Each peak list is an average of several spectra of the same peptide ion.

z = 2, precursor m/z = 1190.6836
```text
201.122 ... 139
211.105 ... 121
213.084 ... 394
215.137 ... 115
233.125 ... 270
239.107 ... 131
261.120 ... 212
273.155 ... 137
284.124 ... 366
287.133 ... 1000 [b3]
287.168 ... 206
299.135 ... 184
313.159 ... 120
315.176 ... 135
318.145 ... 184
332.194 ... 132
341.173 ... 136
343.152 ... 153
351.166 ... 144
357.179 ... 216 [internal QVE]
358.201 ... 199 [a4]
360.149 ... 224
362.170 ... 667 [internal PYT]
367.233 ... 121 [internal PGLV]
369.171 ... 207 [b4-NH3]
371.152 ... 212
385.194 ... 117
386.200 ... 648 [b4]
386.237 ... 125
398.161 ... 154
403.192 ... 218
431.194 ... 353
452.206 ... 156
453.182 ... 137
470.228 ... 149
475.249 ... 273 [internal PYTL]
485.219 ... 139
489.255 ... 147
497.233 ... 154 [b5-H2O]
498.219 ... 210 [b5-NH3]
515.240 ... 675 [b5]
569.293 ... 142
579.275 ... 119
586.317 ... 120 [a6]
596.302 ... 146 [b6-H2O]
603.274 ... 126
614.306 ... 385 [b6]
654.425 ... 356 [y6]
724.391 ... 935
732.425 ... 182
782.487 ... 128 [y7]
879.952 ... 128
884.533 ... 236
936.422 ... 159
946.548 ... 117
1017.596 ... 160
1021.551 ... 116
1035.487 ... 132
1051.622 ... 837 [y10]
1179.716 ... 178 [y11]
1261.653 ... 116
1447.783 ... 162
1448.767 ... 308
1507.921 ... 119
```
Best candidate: TGQVEVPYTLLKPTAQPGLVLR, 0.90
Modifications: none; Molecular formula: C109H182N28O31; Explained intensity: 43%; Cleavages seen: 8 of 21; Order not shown by the fragments: T1-Q3, P7-L11, P13-A15, P17-R22

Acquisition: Biological source: Zea mays. Precursors were fragmented using CID.